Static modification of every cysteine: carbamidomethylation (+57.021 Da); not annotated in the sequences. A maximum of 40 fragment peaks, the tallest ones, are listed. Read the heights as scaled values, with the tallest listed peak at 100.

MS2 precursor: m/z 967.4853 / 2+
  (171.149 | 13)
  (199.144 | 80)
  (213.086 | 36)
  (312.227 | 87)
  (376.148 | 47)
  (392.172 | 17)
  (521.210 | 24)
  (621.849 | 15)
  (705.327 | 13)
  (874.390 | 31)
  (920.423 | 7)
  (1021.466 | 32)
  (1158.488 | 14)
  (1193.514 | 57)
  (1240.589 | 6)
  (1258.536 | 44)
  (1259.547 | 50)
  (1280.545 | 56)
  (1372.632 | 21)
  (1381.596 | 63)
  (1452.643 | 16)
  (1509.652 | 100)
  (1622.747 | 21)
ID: VVIIGATSGDTGSAAIEGCR - 99%
Elemental formula: C79H136N24O30S; Error: -0.7 ppm; Intensity explained: 69%; Cleavages seen: 12 of 19; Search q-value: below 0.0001; Protein: Threonine synthase (thrC, Q88MU7); Location: 134-153; Order not shown by the fragments: G9-D10, G12-A14, A15-I16, G18-R20
Peak assignments: 171.149 (a2) | 199.144 (b2) | 312.227 (b3) | 392.172 (y3) | 521.210 (y4) | 705.327 (y6) | 920.423 (y9) | 1021.466 (y10) | 1193.514 (y12) | 1280.545 (y13) | 1381.596 (y14) | 1452.643 (y15) | 1509.652 (y16) | 1622.747 (y17)

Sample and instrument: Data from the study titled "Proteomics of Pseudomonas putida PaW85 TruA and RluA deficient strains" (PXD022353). The biological source of the sample is Pseudomonas putida KT2440. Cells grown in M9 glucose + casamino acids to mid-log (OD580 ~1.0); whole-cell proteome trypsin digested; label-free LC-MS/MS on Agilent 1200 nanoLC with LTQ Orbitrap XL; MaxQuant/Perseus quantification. Digested with trypsin. MS/MS acquired on LTQ Orbitrap XL.